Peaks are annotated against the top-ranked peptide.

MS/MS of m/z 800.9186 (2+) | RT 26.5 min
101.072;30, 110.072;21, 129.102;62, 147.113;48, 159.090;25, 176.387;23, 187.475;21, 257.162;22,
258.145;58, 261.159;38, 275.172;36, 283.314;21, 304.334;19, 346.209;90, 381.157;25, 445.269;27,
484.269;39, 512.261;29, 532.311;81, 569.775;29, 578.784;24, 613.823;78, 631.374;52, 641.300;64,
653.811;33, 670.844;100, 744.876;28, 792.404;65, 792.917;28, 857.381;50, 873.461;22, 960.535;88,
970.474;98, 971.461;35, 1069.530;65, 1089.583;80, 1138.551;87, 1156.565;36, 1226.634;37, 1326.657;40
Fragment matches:
147.11  y1
275.17  y2
346.21  y3
532.31  y5
631.37  y6
960.54  y9
1089.58  y10
1226.63  y11
613.82  y11^2
670.84  y12^2
261.16  b2
512.26  b4
641.30  b5
857.38  b7
970.47  b8
1069.53  b9
1156.57  b10
578.78  b10^2
1326.66  b12
129.10  y1-H2O
257.16  y2-H2O
258.15  y2-NH3
1138.55  b10-H2O
569.78  b10-H2O^2
484.27  a4
792.40  parent-NH3^2
101.07  Imm-Q
110.07  Imm-H
Possible peptides: {"LFNHESEIVSVAQK": "almost certain, 99%"}
Molecular formula: C71H113N19O23 | Explained intensity: 83% | Organism: Eubacterium maltosivorans | Order taken from the database: L1-F2, S6-E7

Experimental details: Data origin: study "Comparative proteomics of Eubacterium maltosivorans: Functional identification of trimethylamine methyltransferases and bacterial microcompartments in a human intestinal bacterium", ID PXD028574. Sampled organism(s): Eubacterium maltosivorans. The sample: material: cells; medium: basal medium with 2.5 g/L peptone and 2.5 g/L yeast extract; treatment: betaine; dose: 20 mM; time: late exponential phase. The digest was prepared with trypsin. Which instrument and fragmentation? Orbitrap Exploris 480 and HCD.